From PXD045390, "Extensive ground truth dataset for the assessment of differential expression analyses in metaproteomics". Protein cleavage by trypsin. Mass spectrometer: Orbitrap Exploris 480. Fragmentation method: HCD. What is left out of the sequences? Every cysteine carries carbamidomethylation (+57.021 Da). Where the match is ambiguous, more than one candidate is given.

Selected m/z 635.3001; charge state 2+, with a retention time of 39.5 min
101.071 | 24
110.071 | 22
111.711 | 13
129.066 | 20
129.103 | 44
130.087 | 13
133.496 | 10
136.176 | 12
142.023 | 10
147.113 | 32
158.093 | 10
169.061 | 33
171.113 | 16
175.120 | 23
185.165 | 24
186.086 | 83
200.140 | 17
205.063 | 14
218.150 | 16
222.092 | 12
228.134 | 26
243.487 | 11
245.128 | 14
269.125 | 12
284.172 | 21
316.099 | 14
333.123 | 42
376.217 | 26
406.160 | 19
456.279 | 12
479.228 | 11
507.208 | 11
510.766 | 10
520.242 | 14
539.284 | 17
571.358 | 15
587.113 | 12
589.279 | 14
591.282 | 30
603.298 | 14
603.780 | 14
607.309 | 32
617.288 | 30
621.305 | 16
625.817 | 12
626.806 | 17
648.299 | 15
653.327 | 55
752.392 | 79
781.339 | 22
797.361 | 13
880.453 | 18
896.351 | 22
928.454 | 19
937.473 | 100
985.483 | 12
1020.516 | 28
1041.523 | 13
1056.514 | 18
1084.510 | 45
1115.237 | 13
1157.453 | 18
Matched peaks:
  147.113 y1 +K
  218.150 y2 +A
  376.217 y4 +SA
  539.284 y5 +Y
  653.327 y6 +N
  752.392 y7 +V
  880.453 y8 +Q
  937.473 y9 +G
  1084.510 y10 +M(+15.99)
  186.086 b2 +GQ
  333.123 b3 +M(+15.99)
  129.103 y1-H2O
  130.087 y1-NH3
  200.140 y2-H2O
  1020.516 y10-CH4SO
  169.061 b2-NH3
  269.125 b3-CH4SO
  316.099 b3-NH3
  158.093 a2
  603.298 p-CH4SO 2+
  205.063 internal M(+15.99)G
  228.134 internal QV
  101.071 immonium Q
Likeliest peptide: GQM(+15.99)GQVNYSAAK (99%)
Molecular formula: C52H84N16O19S; Calculated monoisotopic mass: 1268.5819 Da; Share of listed intensity explained: 54%; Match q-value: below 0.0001; Neutral mass: 1268.586 Da